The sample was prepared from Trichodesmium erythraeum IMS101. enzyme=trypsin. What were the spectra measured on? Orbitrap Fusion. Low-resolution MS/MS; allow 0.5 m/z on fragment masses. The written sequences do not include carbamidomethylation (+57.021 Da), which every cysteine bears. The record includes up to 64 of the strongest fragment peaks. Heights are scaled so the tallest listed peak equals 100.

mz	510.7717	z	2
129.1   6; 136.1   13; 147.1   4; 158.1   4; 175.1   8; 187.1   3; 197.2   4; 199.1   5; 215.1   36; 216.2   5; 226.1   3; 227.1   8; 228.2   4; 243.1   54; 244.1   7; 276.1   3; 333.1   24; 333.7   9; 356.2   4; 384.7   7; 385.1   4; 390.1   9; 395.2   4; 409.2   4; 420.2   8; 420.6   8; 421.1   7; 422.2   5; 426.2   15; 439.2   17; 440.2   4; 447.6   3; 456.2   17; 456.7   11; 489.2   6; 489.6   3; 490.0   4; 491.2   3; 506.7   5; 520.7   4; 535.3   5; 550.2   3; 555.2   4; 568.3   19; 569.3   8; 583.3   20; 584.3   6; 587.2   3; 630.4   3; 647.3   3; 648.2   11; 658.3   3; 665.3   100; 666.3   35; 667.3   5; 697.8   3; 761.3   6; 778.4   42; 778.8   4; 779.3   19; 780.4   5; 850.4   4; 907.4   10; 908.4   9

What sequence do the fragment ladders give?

Precursor (2+) at m/z 510.7717: neutral mass 1019.529 Da.

y series from the C-terminal end, starting value H2O + H+ (19.018):
y1 175.1: +156.1 = R
y2 276.1: +101.0 = T
y3 439.2: +163.1 = Y
y4 568.3: +129.1 = E
y5 665.3: +97.0 = P
y6 778.4: +113.1 = L/I
y7 907.4: +129.0 = E
From the last y ion to the whole peptide (MH+): 113.1 = L/I

b series, read from the N-terminus, starting from a proton (1.007):
b2 243.1: +242.1 = a gap (could be E + L/I, or K/Q + N, in either order)
b3 356.2: +113.1 = L/I

The peptide assignment is LELPEYTR, for which the calculated mass is 1019.529 Da. The steps do not tell L from I, so the letters chosen there are not shown by the ladders.

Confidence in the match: firm, 99%
Interpreted peaks:
  136.1 Imm-Y
  158.1 y(1)-NH3
  175.1 y(1)
  215.1 a(2)
  243.1 b(2)
  276.1 y(2)
  333.1 y(5)^2+
  356.2 b(3)
  439.2 y(3)
  440.2 y(3) 13C
  550.2 y(4)-H2O
  568.3 y(4)
  569.3 y(4) 13C
  647.3 y(5)-H2O
  648.2 y(5)-NH3
  665.3 y(5)
  666.3 y(5) 13C
  761.3 y(6)-NH3
  778.4 y(6)
  907.4 y(7)